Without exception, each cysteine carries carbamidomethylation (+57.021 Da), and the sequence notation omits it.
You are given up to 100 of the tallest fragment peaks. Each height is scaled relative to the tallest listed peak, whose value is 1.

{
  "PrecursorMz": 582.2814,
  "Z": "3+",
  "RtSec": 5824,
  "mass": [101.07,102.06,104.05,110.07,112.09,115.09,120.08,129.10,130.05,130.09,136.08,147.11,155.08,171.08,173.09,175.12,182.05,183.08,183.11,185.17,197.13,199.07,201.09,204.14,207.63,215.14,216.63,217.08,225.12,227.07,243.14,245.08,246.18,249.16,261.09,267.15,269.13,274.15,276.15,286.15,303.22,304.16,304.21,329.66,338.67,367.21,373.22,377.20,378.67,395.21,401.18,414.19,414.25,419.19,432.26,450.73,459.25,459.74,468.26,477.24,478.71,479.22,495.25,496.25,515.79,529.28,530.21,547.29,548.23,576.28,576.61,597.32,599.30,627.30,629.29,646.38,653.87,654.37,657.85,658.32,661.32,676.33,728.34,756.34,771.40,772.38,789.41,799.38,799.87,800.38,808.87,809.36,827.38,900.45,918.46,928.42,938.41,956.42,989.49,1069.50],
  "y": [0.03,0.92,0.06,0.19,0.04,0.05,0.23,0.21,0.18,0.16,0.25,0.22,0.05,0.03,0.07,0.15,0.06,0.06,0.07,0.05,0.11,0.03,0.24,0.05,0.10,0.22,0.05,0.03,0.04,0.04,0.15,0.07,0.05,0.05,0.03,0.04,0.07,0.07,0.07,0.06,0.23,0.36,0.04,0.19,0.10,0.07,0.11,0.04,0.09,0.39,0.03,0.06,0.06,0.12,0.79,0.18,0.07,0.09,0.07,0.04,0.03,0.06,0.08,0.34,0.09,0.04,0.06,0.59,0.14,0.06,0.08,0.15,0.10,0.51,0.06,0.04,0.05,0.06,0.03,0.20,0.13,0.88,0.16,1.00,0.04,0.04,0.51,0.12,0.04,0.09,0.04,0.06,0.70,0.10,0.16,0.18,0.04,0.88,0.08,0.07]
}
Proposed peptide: (pyro)-QVREMEAELEDERK
P(correct): 99%
Formula: C71H117N21O28S
Calculated mass: 1743.8098 Da
Observed mass: 1743.822 Da
Stretches of unproven order: Q1-R3
Labelled peaks: [(101.07, "imm. Q"), (102.06, "imm. E"), (104.05, "imm. M"), (112.09, "imm. R-NH3"), (129.10, "y1-H2O+"), (130.09, "y1-NH3+"), (147.11, "y1+"), (173.09, "int. EA-CO"), (183.08, "int. EA-H2O"), (183.11, "a2+"), (201.09, "int. EA"), (207.63, "y3-H2O++"), (215.14, "int. EL-CO"), (216.63, "y3++"), (217.08, "int. ED-CO"), (225.12, "int. EL-H2O"), (227.07, "int. ED-H2O"), (243.14, "int. EL"), (245.08, "int. ED"), (261.09, "int. EM"), (274.15, "y4++"), (286.15, "int. RE"), (303.22, "y2+"), (329.66, "y5-H2O++"), (338.67, "y5++"), (367.21, "b3+"), (378.67, "b6++"), (395.21, "y6++"), (401.18, "int. DER"), (414.19, "b7++"), (414.25, "y3-H2O+"), (432.26, "y3+"), (450.73, "y7-H2O++"), (459.74, "y7++"), (468.26, "a4+"), (478.71, "b8++"), (479.22, "b4-NH3+"), (495.25, "y8++"), (496.25, "b4+"), (529.28, "y4-H2O+"), (547.29, "y4+"), (576.28, "precursor-H2O+++"), (576.61, "precursor-NH3+++"), (599.30, "a5+"), (627.30, "b5+"), (658.32, "y5-H2O+"), (676.33, "y5+"), (728.34, "a6+"), (756.34, "b6+"), (771.40, "y6-H2O+"), (789.41, "y6+"), (799.38, "a7+"), (799.87, "b13++"), (827.38, "b7+"), (900.45, "y7-H2O+"), (918.46, "y7+"), (928.42, "a8+"), (938.41, "b8-H2O+"), (956.42, "b8+"), (989.49, "y8+"), (1069.50, "b9+")]

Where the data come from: The specimen is from Homo sapiens. Sample details: method: Q Exactive, LC-MS/MS. The proteins underwent trypsin digestion. Fragmented using HCD.